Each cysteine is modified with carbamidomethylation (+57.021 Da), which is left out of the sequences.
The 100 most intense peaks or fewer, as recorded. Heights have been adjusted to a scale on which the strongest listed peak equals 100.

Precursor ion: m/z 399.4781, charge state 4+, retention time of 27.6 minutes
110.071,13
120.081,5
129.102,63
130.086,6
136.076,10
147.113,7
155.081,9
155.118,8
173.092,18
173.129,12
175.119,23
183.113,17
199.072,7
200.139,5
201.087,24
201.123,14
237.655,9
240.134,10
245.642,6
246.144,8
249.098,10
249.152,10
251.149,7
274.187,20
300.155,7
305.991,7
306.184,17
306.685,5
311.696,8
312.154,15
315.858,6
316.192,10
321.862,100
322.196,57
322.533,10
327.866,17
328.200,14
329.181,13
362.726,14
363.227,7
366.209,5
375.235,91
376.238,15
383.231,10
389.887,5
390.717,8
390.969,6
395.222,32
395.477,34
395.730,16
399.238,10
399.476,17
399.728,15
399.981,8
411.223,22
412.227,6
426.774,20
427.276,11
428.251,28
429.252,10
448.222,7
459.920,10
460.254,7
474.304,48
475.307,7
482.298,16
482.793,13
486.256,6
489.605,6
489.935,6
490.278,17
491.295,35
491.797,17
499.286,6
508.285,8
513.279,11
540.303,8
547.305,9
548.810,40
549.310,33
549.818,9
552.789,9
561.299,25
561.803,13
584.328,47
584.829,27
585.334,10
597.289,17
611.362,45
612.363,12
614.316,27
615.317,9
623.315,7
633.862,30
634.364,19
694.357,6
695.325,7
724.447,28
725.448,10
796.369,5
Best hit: KAEVADEKLHVTVR
P(correct): 0.99
Mods: none; Monoisotopic mass: 1593.8839 Da; Intensity explained: 66%; From protein: Protein kinase C alpha type (PRKCA, P17252); Position in protein: 165-178; Protein's organism: Homo sapiens
Peak labels: 110.07 immonium H | 173.09 internal AE-CO | 173.13 internal VT-CO | 175.12 y1 | 183.11 b2-NH3 | 200.14 b2 | 201.09 internal AE | 201.12 internal VT | 237.66 y4^2+ | 251.15 internal LH | 274.19 y2 | 300.16 internal AEV | 306.18 y5^2+ | 306.69 y5^2+ 13C | 312.15 b3-NH3 | 327.87 y8^3+ | 328.20 y8^3+ 13C | 329.18 b3 | 362.73 y6^2+ | 363.23 y6^2+ 13C | 366.21 y9^3+ | 375.24 y3 | 376.24 y3 13C | 389.89 y10^3+ | 395.22 precursor-NH3^4+ | 399.48 precursor^4+ | 399.73 precursor^4+ 13C | 399.98 precursor^4+ 13C2 | 411.22 b4-NH3 | 412.23 b4-NH3 13C | 426.77 y7^2+ | 427.28 y7^2+ 13C | 428.25 b4 | 429.25 b4 13C | 474.30 y4 | 475.31 y4 13C | 486.26 internal DEKL | 489.61 y13^3+ | 489.94 y13^3+ 13C | 491.30 y8^2+ | 491.80 y8^2+ 13C | 499.29 b5 | 508.29 internal EKLH | 548.81 y9^2+ | 549.31 y9^2+ 13C | 552.79 b10-NH3^2+ | 561.30 b10^2+ | 561.80 b10^2+ 13C | 584.33 y10^2+ | 584.83 y10^2+ 13C | 585.33 y10^2+ 13C2 | 597.29 b6-NH3 | 611.36 y5 | 612.36 y5 13C | 614.32 b6 | 615.32 b6 13C | 633.86 y11^2+ | 634.36 y11^2+ 13C | 724.45 y6 | 725.45 y6 13C

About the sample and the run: The sample material stems from Homo sapiens. These are HCD spectra.